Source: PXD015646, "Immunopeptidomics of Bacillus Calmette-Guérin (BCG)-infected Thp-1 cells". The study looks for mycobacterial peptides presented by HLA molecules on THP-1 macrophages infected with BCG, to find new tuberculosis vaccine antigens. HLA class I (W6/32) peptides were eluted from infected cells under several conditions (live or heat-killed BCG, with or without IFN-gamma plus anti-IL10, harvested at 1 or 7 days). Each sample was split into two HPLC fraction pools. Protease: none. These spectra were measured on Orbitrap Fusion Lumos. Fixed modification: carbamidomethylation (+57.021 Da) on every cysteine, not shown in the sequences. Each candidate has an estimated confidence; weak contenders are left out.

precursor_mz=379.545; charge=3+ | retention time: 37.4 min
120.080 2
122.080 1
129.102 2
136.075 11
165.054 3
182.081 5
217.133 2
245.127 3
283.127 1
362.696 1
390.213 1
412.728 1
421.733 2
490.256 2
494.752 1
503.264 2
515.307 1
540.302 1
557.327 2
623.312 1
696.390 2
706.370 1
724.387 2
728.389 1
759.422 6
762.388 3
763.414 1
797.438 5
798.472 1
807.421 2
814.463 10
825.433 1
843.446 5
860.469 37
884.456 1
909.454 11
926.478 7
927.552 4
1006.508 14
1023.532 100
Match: IPFRRPSTY [firm, 99%]
Modified residues: none
Chemical formula: C53H81N15O13
Calculated monoisotopic mass: 1135.6138 Da
Bond coverage: 6 of 8
Neutral mass: 1135.613 Da
Residues the ladder does not order: R5-S7
Peak assignments: 120.08 -> imm F | 136.08 -> imm Y | 182.08 -> y(1) | 217.13 -> int. PF-CO | 245.13 -> int. PF | 283.13 -> y(2) | 390.21 -> y(6)²⁺ | 503.26 -> y(8)-H2O²⁺ | 557.33 -> int. PFRR | 623.31 -> y(5) | 762.39 -> y(6)-NH3 | 909.45 -> y(7)-NH3 | 926.48 -> y(7) | 1006.51 -> y(8)-NH3 | 1023.53 -> y(8)